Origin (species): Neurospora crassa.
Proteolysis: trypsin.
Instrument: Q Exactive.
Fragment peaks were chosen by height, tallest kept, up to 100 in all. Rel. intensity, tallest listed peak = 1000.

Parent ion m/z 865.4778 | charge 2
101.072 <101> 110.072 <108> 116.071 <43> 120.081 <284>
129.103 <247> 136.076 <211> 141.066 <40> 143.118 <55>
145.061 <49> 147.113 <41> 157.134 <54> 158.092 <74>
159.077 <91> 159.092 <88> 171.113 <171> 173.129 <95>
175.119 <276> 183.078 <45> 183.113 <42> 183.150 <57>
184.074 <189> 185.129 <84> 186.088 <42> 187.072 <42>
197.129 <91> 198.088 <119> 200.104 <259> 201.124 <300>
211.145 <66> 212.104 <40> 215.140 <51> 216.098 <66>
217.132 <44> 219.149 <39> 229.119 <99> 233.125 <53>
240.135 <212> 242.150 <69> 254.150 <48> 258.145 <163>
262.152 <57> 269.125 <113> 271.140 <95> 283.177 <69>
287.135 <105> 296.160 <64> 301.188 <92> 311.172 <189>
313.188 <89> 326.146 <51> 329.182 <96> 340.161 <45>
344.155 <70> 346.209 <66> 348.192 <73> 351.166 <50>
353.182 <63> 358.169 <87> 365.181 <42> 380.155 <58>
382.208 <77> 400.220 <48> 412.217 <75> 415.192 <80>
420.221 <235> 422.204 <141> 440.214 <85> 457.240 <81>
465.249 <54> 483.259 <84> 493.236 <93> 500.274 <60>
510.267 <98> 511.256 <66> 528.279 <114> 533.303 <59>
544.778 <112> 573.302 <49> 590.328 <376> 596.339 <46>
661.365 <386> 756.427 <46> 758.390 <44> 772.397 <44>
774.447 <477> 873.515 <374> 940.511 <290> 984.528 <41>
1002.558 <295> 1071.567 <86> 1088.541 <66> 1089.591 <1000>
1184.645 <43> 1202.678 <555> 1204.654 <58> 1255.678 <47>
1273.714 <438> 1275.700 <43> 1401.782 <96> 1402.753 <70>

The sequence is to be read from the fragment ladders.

Precursor (2+) at m/z 865.4778: neutral mass 1728.941 Da.

y-ion series, C-terminus onward, starting at 19.018 (water plus a proton):
y1 175.119: +156.101 = R
y2 262.152: +87.033 = S
y4 420.221: +158.069 = a mass that would fit A + S, or G + T
y5 533.303: +113.082 = L/I
y6 590.328: +57.025 = G
y7 661.365: +71.037 = A
y8 774.447: +113.082 = L/I
y9 873.515: +99.068 = V
y10 1002.558: +129.043 = E
y11 1089.591: +87.033 = S
y12 1202.678: +113.087 = L/I
y13 1273.714: +71.036 = A
y14 1401.782: +128.068 = Q
Remainder from the last y ion to MH+: 328.17 = a gap of unknown composition

Here is the b series, read from the N-terminus and starting from a proton (1.007):
b2 171.113: +170.106 = a mass that would fit A + V, or G + L/I
b3 258.145: +87.032 = S
b4 329.182: +71.037 = A
b5 457.240: +128.058 = Q
b6 528.279: +71.039 = A

Sequence with mass gaps: {170.106}SAQALSEVLAGL{158.069}SR. Read L as L or I.

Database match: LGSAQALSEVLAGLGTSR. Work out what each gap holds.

Gap 170.106 -> LG (170.106)
Gap 158.069 -> GT (158.069)
Total: 1728.937 Da calculated, 1728.941 Da from the precursor.

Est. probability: 99%
Fragment assignments: Imm-Q = 101.07; SA-H2O internal = 141.07; a2 = 143.12; GS internal = 145.06; AL-CO internal = 157.13; y1-NH3 = 158.09; SA internal = 159.08; b2 = 171.11; LS-CO internal = 173.13; y1 = 175.12; LS-H2O internal = 183.11; AL internal = 185.13; GSA-H2O internal = 198.09; AQ internal = 200.10; LS internal = 201.12; GSA internal = 216.10; EV internal = 229.12; b3-H2O = 240.14; LAG internal = 242.15; b3 = 258.15; y2 = 262.15; SAQ-H2O internal = 269.13; AQA internal = 271.14; SAQ internal = 287.14; a4 = 301.19; b4-H2O = 311.17; QAL internal = 313.19; b4 = 329.18; GSAQ internal = 344.16; QALS internal = 400.22; y4 = 420.22; b5-NH3 = 440.21; b5 = 457.24; b6-H2O = 510.27; b6-NH3 = 511.26; b6 = 528.28; y5 = 533.30; y6-NH3 = 573.30; y6 = 590.33; y7 = 661.37; y8 = 774.45; y9 = 873.52; y10 = 1002.56; y11 = 1089.59; y12 = 1202.68; y13 = 1273.71; y14 = 1401.78